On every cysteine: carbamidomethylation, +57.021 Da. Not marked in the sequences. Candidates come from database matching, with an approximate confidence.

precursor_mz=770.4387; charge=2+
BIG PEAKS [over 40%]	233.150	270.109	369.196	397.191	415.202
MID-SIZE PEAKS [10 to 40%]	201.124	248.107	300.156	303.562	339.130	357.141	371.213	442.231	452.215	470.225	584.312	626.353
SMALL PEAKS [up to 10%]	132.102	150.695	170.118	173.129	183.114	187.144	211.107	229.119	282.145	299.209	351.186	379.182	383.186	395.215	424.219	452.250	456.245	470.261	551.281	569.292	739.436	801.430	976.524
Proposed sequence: EVALGVGIPGDSIVTL - 90%
Modified residues: none; Calculated mass: 1538.8556 Da; Mass error: +4.7 ppm; Intensity explained: 34%; Cleavages seen: 7 of 15; Species: Equus caballus; Termini: one end was not made by the enzyme
Peak assignments:
y2 233.15
int. PGD 270.11
int. PGDS 357.14
a2 201.12
b3 300.16
int. PGDSI 470.23
b7 626.35
b3-H2O 282.15
b5-H2O 452.25
b2 229.12
b8 739.44
int. PGDSIV 569.29
y1 132.10
b5 470.26
b2-H2O 211.11
y8 801.43

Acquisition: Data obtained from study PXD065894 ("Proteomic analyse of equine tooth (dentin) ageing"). Species: Equus caballus. The sample: material: dentin. The proteins had been digested by trypsin. Acquisition was done on Q Exactive HF.